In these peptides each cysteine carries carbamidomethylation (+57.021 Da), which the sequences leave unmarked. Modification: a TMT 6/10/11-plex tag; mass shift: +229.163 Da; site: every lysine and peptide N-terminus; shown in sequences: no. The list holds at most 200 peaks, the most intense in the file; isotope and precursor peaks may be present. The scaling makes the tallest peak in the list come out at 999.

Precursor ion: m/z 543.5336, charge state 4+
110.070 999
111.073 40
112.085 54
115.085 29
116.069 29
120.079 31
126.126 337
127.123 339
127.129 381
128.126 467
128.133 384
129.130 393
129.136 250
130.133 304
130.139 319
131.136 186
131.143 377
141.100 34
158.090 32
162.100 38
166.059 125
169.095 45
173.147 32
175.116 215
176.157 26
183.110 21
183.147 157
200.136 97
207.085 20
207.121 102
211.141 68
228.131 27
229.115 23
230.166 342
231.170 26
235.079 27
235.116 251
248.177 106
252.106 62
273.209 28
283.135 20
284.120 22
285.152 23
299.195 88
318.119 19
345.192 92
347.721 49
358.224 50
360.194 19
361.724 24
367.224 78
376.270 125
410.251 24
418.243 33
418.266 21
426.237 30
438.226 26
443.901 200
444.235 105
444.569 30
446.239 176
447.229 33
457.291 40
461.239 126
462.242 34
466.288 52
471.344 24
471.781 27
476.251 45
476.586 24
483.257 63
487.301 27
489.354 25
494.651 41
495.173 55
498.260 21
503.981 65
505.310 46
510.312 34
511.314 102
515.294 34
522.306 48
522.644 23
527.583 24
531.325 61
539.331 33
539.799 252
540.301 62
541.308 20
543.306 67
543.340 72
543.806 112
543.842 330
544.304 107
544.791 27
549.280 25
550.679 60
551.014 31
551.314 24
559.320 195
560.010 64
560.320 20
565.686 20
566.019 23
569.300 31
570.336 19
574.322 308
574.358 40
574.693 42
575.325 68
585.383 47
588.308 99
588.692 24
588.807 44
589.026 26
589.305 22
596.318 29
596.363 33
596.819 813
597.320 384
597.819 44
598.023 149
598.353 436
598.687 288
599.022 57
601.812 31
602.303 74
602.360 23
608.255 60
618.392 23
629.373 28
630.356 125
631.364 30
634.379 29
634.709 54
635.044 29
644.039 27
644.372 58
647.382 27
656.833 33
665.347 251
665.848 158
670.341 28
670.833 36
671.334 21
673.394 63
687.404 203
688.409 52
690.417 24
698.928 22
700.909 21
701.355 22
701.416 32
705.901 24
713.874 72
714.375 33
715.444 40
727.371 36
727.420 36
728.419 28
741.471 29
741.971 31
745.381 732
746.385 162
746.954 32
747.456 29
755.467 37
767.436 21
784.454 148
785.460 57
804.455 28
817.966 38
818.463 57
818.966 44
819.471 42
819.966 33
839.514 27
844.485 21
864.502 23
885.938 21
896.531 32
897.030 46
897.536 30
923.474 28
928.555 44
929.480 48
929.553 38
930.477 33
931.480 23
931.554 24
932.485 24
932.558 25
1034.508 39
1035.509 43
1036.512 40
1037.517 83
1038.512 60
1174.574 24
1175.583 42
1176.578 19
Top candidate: DTIADPHNLKICCR
Reliability: firm, 99%
Also possible: none close
Modifications: only the fixed ones | Error: -15.6 ppm | Share of listed intensity explained: 60% | Bonds covered: 12 of 13 | Protein match: Oxaloacetate tautomerase Fahd2a, mitochondrial (Fahd2a, Q3TC72) | Taxon: Mus musculus
Peak annotations: {"175.116": "y1 +R", "495.173": "y3 +CC", "608.255": "y4 +I", "483.257": "y5^2+ +K", "539.799": "y6^2+ +L", "596.819": "y7^2+ +N", "665.347": "y8^2+ +H", "443.901": "y8^3+", "713.874": "y9^2+ +P", "476.251": "y9^3+", "345.192": "b1 +D", "446.239": "b2 +T", "559.320": "b3 +I", "630.356": "b4 +A", "745.381": "b5 +D", "158.090": "y1-NH3", "318.119": "y2-NH3", "588.308": "y7-NH3^2+", "656.833": "y8-NH3^2+", "727.371": "b5-H2O", "418.243": "a2", "531.325": "a3", "602.360": "a4", "200.136": "int. NL-CO", "207.121": "int. PH-CO", "228.131": "int. NL", "235.116": "int. PH", "252.106": "int. HN", "284.120": "int. ADP", "462.242": "int. PHNL", "471.344": "int. LK", "585.383": "int. NLK", "110.070": "immonium H", "112.085": "immonium R-NH3", "230.166": "cleaved tag", "126.126": "reporter", "127.123": "reporter", "127.129": "reporter", "128.126": "reporter", "128.133": "reporter", "129.130": "reporter", "129.136": "reporter", "130.133": "reporter", "130.139": "reporter", "131.136": "reporter", "131.143": "reporter", "111.073": "immonium H iso1", "231.170": "cleaved tag iso1", "444.235": "y8^3+ iso1", "444.569": "y8^3+ iso2", "476.586": "y9^3+ iso1", "540.301": "y6^2+ iso1", "560.320": "b3 iso1", "588.807": "y7-NH3^2+ iso1", "589.305": "y7-NH3^2+ iso2", "597.320": "y7^2+ iso1", "597.819": "y7^2+ iso2", "631.364": "b4 iso1", "665.848": "y8^2+ iso1", "714.375": "y9^2+ iso1", "746.385": "b5 iso1"}

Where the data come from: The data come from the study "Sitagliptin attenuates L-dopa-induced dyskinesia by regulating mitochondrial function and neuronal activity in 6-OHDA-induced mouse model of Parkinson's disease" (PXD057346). Sample: Mus musculus. Conditions of this sample: run type: fraction series; material: striatum; mixed conditions: vehicle + L-dopa and sitagliptin + L-dopa; fraction: fraction 01. The proteins had been digested by trypsin. MS/MS on Orbitrap Exploris 240, fragmentation by HCD.